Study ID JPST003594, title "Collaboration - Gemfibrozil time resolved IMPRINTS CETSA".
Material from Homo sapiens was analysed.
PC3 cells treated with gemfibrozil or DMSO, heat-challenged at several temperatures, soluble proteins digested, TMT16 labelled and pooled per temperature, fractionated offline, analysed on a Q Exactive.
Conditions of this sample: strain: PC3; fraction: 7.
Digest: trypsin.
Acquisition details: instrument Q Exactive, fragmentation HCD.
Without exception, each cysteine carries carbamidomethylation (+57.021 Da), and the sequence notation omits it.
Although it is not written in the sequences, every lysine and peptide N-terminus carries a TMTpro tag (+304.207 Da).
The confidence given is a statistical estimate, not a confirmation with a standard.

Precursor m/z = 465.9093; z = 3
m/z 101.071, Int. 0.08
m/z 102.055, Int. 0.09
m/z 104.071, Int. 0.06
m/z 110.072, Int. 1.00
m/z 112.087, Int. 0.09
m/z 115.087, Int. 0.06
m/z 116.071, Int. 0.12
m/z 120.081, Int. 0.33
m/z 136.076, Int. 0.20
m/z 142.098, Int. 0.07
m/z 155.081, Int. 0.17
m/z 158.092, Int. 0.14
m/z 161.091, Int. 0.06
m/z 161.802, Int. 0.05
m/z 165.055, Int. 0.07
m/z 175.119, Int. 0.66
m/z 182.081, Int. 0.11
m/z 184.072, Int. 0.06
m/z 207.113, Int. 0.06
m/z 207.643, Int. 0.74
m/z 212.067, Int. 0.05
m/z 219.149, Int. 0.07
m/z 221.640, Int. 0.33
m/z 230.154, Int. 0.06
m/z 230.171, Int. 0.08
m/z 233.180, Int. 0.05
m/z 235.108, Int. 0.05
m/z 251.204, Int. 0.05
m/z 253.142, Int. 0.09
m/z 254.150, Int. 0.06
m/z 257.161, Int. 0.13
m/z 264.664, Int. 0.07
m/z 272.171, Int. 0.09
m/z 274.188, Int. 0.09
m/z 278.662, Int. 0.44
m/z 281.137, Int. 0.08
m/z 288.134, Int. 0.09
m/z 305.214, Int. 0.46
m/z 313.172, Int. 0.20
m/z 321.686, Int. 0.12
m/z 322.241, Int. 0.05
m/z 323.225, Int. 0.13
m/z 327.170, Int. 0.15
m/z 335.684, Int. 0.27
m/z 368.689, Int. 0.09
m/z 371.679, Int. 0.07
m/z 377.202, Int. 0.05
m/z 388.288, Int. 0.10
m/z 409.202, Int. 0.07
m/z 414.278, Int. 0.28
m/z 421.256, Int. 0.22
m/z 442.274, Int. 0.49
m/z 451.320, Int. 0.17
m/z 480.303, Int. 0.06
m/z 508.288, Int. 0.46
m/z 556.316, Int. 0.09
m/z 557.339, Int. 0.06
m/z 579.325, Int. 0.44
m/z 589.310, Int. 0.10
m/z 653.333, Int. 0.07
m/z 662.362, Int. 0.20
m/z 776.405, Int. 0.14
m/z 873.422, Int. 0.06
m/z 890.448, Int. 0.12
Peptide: HNNM(+15.99)ASFVR - 99%
Mods: oxidation on M4
Chemical formula: C53[13C]7H95N17[15N]2O17S
Calculated monoisotopic mass: 1394.7050 Da
Matched intensity: 63%
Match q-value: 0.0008
Residues whose order the peaks leave open: none
Peak labels: imm. H 110.07, imm. R-NH3 112.09, imm. F 120.08, y1-NH3 158.09, y1 175.12, internal SF-CO 207.11, b1^2+ 221.64, internal SF 235.11, y2-NH3 257.16, y2 274.19, b2^2+ 278.66, intact tag 305.21, b3-NH3^2+ 327.17, b3^2+ 335.68, b4^2+ 409.20, a1 414.28, y3 421.26, b1 442.27, y4 508.29, b2 556.32, y5 579.33, b3-NH3 653.33, y6-CH4SO 662.36, y7-CH4SO 776.41, y8-CH4SO 890.45